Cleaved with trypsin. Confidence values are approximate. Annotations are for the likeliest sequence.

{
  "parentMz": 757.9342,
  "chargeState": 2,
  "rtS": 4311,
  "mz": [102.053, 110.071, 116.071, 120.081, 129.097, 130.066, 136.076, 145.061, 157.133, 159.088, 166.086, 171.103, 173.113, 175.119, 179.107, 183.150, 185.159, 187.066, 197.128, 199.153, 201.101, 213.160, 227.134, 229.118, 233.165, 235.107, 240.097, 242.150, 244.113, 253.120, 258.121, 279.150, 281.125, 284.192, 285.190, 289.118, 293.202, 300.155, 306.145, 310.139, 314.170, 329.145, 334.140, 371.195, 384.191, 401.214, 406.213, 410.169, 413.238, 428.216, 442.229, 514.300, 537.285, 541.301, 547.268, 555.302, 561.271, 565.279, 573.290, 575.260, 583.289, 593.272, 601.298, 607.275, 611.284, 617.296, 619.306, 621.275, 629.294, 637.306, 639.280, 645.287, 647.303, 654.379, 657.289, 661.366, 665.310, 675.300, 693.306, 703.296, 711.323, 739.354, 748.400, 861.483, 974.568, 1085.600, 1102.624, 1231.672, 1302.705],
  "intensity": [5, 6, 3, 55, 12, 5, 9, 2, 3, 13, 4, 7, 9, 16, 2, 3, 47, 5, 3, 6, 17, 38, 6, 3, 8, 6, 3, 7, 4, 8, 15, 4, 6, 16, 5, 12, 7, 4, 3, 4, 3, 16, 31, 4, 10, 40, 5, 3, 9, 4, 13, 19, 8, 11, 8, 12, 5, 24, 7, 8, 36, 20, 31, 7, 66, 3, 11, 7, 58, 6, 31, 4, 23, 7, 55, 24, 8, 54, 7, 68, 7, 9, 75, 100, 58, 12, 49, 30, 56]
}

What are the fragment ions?
120.081 imm(F), 175.119 y1, 213.160 b2, 235.107 internal SF, 242.150 internal QI, 314.170 internal LAE, 329.145 internal AEQ, 371.195 internal EQI, 384.191 y3-NH3, 401.214 y3, 413.238 b4, 442.229 internal LAEQ, 514.300 y4, 541.301 b5, 654.379 b6, 661.366 y5, 748.400 y6, 861.483 y7, 974.568 y8, 1085.600 y9-NH3, 1102.624 y9, 1231.672 y10, 1302.705 y11

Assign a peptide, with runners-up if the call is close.
VLAEQILSFLPER (confidence 0.99)

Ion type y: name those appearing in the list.
y1, y3, y4, y5, y6, y7, y8, y9, y10 and y11.

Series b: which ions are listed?
b2, b4, b5 and b6.